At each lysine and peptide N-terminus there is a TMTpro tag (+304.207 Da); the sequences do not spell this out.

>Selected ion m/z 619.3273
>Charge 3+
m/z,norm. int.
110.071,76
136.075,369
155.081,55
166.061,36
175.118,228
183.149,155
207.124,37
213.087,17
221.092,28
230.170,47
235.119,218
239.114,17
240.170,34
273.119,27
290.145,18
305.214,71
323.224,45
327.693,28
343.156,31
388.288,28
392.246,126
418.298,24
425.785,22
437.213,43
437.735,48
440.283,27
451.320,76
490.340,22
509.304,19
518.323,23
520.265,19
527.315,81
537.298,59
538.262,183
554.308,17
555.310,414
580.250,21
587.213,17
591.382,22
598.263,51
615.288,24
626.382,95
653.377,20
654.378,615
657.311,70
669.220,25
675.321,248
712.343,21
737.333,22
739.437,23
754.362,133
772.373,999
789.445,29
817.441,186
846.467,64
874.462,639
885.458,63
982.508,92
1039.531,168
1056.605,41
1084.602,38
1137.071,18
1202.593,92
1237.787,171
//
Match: SYVYGPIPHTFDR
Reliability: near certain
Modifications: only the fixed ones
Calculated mass: 1854.9589 Da
Error: +0.6 ppm
Explained intensity: 84%
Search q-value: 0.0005
Protein: Cytochrome c oxidase subunit 4 isoform 1, mitochondrial (Cox4i1, P19783)
Protein positions: 123-135
Observed mass: 1854.960 Da
Peak assignments: Imm-H 110.071 | Imm-Y 136.075 | int(GP) 155.081 | y(1) 175.118 | int(PH-CO) 207.124 | int(YG) 221.092 | int(PH) 235.119 | int(HT) 239.114 | y(2)-NH3 273.119 | y(2) 290.145 | whole tag 305.214 | b(1) 392.246 | y(3) 437.213 | y(9)^2+ 520.265 | a(2) 527.315 | b(2)-H2O 537.298 | y(4) 538.262 | b(2) 555.310 | int(PHTFD) 598.263 | a(3) 626.382 | b(3) 654.378 | y(5)-H2O 657.311 | y(5) 675.321 | y(6)-H2O 754.362 | y(6) 772.373 | a(4) 789.445 | b(4) 817.441 | a(5) 846.467 | b(5) 874.462 | y(7) 885.458 | y(8) 982.508 | y(9) 1039.531 | a(7) 1056.605 | b(7) 1084.602 | y(10) 1202.593

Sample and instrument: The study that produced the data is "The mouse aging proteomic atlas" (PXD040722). The sample derives from Mus musculus. Conditions of this sample: strain: C57BL/6J; genotype: wild type; mixed in run: ages 6, 15, 24 and 30 months. The proteins had been digested by trypsin. Data were collected on Orbitrap Fusion Lumos.